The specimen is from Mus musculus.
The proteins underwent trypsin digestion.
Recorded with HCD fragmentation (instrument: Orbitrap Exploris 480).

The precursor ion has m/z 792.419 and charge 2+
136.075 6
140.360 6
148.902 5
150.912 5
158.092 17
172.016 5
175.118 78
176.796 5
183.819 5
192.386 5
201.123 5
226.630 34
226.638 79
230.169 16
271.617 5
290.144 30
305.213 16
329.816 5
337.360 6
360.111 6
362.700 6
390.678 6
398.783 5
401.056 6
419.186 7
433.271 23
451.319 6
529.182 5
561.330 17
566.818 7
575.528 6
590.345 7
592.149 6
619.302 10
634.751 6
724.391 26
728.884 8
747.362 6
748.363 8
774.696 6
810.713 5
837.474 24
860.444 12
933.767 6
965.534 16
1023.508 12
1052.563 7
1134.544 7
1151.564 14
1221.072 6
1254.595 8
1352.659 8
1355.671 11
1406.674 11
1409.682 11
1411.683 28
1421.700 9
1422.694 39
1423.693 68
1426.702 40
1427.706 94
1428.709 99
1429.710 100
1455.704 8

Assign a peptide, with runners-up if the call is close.
* (tmtpro)-QQYLQSIEDR, 99%

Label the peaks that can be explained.
Y immonium (136.075), y1-NH3 (158.092), y1 (175.118), y2 (290.144), cleaved tag (305.213), y3 (419.186), b1 (433.271), b2 (561.330), y5 (619.302), b3 (724.391), y6 (747.362), b4 (837.474), y7 (860.444), b5 (965.534), y8 (1023.508), b6 (1052.563), y9-NH3 (1134.544), y9 (1151.564)

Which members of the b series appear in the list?
b1, b2, b3, b4, b5 and b6.

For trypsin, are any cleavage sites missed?
None present.

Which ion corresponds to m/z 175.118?
Assignment for m/z 175.118: y1, i.e. the last residue (R), charge 1+.